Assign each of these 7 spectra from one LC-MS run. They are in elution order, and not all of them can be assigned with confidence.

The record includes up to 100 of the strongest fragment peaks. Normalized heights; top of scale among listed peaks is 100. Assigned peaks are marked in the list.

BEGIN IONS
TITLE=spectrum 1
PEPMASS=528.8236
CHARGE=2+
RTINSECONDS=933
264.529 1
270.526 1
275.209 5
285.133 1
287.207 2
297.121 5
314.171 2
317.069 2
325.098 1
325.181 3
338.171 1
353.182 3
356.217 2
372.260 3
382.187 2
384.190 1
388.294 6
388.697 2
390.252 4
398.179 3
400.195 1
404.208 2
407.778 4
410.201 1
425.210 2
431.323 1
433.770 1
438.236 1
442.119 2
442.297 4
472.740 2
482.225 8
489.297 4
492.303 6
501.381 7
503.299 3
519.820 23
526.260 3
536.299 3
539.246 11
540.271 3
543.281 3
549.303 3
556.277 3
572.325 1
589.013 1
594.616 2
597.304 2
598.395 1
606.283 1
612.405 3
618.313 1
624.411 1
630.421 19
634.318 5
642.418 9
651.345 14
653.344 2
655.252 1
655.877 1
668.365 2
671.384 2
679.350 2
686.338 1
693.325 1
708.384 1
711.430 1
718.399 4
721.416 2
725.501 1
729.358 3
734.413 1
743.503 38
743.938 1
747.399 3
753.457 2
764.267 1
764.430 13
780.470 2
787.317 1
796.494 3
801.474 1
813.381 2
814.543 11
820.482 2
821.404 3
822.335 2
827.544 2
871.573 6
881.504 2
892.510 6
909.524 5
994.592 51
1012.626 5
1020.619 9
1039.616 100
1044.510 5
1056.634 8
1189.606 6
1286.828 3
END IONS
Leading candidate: not identified

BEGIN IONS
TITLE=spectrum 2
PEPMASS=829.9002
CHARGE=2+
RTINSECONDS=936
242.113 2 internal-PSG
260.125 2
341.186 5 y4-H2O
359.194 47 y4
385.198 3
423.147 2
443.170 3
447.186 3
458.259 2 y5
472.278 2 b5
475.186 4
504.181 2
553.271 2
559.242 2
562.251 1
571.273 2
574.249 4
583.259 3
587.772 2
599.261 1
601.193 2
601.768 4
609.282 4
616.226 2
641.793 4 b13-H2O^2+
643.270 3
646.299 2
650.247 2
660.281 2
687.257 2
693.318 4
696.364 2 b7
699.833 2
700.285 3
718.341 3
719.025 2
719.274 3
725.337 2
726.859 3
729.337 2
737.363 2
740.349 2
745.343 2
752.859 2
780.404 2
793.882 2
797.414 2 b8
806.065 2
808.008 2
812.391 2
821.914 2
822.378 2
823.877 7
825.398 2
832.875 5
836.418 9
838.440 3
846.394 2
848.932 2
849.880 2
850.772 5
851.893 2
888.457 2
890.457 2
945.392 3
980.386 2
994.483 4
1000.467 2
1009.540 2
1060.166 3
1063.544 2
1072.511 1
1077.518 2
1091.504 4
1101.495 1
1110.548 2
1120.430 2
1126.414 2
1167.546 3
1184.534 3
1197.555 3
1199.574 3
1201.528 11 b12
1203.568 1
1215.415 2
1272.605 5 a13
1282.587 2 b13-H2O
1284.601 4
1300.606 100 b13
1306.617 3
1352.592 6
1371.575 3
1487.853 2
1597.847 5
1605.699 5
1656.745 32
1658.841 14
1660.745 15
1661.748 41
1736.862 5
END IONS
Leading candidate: VTTVASHTSDSDVPSGV
Reliability: 60%

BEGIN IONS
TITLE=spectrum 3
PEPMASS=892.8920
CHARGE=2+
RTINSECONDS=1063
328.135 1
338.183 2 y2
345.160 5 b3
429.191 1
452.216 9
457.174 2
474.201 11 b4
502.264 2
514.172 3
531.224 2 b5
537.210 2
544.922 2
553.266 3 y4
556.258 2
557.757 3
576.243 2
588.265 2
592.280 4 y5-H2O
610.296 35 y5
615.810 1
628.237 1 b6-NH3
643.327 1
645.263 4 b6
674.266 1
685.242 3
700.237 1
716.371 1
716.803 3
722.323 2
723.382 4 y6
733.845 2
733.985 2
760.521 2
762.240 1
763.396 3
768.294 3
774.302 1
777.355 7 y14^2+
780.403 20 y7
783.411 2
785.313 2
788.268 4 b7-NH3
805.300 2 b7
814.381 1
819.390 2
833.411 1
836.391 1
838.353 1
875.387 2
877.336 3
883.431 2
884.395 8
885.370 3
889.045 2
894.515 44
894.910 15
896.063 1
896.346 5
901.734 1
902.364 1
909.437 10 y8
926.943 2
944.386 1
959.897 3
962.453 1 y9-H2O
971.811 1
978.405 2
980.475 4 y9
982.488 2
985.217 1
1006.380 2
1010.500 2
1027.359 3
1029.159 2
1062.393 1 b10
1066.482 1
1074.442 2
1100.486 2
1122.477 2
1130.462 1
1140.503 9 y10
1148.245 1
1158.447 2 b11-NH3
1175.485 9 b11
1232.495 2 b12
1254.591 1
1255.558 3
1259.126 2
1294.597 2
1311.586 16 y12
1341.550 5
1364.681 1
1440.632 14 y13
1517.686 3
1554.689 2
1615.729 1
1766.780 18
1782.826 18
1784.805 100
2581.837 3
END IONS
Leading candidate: AC(+57.02)LEGNC(+57.02)AEGLGTNYR
Reliability: 99%

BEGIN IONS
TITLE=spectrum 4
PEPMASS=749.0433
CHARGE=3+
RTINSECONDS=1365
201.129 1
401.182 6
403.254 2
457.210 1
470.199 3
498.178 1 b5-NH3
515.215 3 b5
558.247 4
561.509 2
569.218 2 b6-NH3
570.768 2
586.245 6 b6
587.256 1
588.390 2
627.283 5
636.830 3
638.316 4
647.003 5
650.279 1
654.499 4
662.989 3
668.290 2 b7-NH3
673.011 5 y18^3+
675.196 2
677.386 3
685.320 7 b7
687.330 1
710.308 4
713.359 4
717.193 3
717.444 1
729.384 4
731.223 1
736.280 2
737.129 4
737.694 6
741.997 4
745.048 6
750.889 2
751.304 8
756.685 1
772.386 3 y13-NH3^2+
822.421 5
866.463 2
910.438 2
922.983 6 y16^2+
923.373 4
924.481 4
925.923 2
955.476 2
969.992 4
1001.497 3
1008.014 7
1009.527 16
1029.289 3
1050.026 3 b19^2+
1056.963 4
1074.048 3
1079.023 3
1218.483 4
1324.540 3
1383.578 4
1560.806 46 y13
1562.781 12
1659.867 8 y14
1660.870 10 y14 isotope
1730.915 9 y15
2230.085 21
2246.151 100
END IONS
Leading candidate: VEGDNAVPMQHNNRPTQPLK
Reliability: 85%

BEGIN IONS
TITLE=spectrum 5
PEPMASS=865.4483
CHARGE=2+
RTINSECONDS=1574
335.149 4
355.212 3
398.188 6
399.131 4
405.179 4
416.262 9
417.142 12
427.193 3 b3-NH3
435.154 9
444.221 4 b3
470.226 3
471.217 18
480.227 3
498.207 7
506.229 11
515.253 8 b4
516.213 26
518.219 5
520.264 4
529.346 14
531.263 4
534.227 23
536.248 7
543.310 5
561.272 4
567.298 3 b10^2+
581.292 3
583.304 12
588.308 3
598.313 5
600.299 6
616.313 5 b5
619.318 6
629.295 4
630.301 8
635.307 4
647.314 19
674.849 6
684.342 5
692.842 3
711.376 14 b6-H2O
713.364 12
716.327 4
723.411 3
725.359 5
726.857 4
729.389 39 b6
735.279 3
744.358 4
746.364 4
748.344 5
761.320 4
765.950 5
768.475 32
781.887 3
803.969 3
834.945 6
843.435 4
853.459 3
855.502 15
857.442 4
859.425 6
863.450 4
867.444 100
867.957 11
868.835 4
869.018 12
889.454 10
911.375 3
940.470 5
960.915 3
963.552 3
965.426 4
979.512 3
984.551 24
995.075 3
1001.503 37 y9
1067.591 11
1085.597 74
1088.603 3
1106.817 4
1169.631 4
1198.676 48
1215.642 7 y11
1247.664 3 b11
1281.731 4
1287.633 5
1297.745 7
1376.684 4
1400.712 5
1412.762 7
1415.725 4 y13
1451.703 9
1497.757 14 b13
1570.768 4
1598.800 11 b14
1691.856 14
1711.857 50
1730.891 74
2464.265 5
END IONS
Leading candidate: WKEATIPGHLNSYTI
Reliability: 75%

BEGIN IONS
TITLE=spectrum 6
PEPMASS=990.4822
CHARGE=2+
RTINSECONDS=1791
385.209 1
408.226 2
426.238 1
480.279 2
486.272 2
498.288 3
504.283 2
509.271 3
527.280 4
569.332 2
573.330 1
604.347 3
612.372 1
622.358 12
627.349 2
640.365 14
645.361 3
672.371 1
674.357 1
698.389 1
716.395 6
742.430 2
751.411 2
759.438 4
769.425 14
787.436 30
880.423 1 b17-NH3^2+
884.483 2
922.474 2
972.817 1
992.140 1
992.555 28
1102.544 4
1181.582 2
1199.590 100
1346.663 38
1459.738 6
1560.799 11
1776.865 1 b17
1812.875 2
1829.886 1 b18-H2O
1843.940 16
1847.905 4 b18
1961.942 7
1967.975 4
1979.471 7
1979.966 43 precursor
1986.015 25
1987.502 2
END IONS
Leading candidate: QKTGLDSPTGIDFSDITAN
Reliability: 60%

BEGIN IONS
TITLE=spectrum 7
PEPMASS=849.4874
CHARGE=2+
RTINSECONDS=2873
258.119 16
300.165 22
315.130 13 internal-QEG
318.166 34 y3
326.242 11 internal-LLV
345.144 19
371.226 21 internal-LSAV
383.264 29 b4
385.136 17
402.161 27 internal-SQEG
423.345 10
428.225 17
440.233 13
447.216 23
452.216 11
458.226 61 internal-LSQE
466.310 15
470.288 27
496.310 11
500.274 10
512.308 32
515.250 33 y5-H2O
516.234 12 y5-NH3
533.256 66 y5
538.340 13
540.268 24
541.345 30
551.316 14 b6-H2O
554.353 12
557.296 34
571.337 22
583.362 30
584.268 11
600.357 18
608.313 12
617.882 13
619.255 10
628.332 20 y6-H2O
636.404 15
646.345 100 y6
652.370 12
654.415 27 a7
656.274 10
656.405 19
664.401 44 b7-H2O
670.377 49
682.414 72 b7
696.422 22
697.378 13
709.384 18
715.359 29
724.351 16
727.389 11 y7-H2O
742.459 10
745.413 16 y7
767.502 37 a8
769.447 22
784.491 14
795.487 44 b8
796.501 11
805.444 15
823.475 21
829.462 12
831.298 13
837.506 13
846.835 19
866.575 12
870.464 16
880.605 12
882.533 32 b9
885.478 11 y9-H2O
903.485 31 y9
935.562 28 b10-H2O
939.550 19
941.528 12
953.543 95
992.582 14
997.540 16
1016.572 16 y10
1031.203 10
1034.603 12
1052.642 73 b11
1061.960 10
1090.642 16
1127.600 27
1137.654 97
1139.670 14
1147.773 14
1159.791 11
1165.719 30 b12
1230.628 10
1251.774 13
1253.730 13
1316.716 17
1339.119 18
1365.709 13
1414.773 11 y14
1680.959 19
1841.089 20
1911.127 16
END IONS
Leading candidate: GLLVGEILSAVLSQEGI
Reliability: 99%

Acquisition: Organism(s): Homo sapiens. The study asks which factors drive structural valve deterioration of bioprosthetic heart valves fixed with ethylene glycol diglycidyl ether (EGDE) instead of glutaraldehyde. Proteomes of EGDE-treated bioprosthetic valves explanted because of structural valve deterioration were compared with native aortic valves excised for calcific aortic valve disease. The digest was prepared with trypsin. The spectra were recorded on maXis.